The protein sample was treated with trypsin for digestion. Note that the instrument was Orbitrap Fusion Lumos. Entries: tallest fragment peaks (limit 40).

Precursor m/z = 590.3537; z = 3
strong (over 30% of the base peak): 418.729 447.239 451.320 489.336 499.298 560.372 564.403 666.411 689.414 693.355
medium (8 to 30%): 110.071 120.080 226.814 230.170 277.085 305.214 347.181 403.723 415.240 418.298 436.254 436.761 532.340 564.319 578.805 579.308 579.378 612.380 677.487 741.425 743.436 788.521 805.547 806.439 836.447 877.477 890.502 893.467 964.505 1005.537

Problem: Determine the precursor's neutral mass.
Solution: From (m/z − 1.00728) × 3 we get 1768.039 Da.

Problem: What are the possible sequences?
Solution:
  [TMTpro]-IAAEM[Oxidation]GAQIIK[TMTpro] | 99%

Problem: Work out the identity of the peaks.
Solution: 451.320 [y1], 564.403 [y2], 689.414 [b4], 560.372 [b3], 489.336 [b2], 418.298 [b1], 677.487 [y3], 964.505 [b7], 277.085 [internal EM[Oxidation]], 836.447 [b5], 893.467 [b6], 788.521 [y4-NH3], 305.214 [cleaved tag], 805.547 [y4]